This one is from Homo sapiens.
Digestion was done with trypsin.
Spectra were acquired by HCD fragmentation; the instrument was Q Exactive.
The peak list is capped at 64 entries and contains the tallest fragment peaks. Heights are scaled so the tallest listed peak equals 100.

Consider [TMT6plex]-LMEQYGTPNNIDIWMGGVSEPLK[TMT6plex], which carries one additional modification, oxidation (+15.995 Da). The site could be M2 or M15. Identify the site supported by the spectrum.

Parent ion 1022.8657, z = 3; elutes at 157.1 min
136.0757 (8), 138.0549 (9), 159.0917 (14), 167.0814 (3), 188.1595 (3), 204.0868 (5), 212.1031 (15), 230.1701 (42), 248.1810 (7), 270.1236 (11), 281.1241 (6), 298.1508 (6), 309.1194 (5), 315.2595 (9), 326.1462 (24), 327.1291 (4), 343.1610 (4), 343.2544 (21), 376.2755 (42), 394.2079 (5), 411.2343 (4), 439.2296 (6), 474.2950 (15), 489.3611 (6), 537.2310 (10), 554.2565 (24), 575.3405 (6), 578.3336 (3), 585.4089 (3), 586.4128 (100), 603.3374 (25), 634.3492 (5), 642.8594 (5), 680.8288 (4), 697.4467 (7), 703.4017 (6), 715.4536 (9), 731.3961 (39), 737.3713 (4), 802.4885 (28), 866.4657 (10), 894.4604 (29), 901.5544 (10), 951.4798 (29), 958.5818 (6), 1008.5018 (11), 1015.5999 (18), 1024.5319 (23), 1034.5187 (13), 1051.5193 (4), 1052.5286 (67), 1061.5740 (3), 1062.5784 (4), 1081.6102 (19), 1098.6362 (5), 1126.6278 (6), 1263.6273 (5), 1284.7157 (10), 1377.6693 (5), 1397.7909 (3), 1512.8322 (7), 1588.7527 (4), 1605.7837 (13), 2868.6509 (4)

Agreement with b4+ at 731.3961, b6+ at 951.4798 and b7+ at 1052.5286 is found for M15 but not for M2. The modified residue is M15: [TMT6plex]-LMEQYGTPNNIDIWM[Oxidation]GGVSEPLK[TMT6plex].

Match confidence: confident, 99%
Labelled peaks: immonium Y 136.08; immonium W 159.09; PN internal 212.10; whole tag 230.17; a1+ 315.26; PNN internal 326.15; NID internal 343.16; b1+ 343.25; y1+ 376.28; PNNI internal 439.23; b2+ 474.30; y2+ 489.36; PNNID internal 554.26; a3+ 575.34; y3+ 586.41; b3+ 603.34; y4-H2O+ 697.45; a4+ 703.40; y4+ 715.45; b4+ 731.40; y5+ 802.49; a5+ 866.47; b5+ 894.46; y6+ 901.55; b6+ 951.48; y7+ 958.58; y8+ 1015.60; a7+ 1024.53; b7-H2O+ 1034.52; b7+ 1052.53; y9-CH4SO+ 1098.64; b9+ 1263.63; y10-CH4SO+ 1284.72; b10+ 1377.67; y11-CH4SO+ 1397.79; y12-CH4SO+ 1512.83; b12-NH3+ 1588.75; b12+ 1605.78